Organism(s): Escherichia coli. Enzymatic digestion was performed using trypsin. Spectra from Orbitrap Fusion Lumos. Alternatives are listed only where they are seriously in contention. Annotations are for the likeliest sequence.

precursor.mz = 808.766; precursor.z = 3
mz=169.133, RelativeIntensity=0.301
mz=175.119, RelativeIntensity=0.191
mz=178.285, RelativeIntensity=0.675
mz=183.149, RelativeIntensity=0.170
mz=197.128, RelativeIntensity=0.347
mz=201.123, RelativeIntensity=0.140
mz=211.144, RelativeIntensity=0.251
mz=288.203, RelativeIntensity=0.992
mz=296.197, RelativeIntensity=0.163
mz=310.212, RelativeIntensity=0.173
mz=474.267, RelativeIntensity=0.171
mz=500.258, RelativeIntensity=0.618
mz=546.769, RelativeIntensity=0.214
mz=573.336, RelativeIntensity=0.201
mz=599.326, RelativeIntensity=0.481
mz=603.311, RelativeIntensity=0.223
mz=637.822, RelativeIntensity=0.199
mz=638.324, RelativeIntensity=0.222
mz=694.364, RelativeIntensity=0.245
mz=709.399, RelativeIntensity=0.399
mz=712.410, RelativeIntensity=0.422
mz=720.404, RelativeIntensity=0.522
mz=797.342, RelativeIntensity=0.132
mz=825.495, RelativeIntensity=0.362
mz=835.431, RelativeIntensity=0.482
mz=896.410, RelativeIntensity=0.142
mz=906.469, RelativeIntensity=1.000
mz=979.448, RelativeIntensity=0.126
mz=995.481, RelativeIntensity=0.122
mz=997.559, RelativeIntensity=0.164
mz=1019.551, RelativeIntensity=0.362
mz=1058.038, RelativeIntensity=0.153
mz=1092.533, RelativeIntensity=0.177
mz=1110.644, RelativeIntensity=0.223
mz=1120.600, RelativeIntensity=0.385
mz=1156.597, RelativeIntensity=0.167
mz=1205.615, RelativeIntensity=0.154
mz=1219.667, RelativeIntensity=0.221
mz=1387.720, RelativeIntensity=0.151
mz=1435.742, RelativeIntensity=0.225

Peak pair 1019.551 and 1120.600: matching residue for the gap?
The gap equals 101.049 and corresponds to threonine (T), which has a residue mass of 101.048.

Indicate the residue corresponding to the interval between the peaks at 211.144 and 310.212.
A gap of 99.068 fits valine (V), residue mass 99.068.

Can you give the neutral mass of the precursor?
That works out to 2423.276 Da: (m/z − 1.00728) × 3.

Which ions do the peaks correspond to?
175.119: y1+ +R
288.203: y2+ +L
474.267: y4+ +AD
573.336: y5+ +V
720.404: y6+ +F
835.431: y7+ +D
906.469: y8+ +A
1019.551: y9+ +I
1120.600: y10+ +T
1219.667: y11+ +V
1435.742: y13+ +TD
1058.038: y20++
211.144: b2+ +IP
310.212: b3+ +V
1205.615: b12+
603.311: b12++
1387.720: b14-H2O+
694.364: b14-H2O++
183.149: a2+
169.133: internal PV-CO
197.128: internal PV
201.123: internal VT
296.197: internal PVV

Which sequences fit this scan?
{"IPVVSAVGHETDVTIADFVADLR": "99%"}

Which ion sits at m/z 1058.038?
The peak at m/z 1058.038 is y20++: the last 20 residues (VSAVGHETDVTIADFVADLR), charge 2+.

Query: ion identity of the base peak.
m/z 906.469 is y8+: the last 8 residues (ADFVADLR), charge 1+.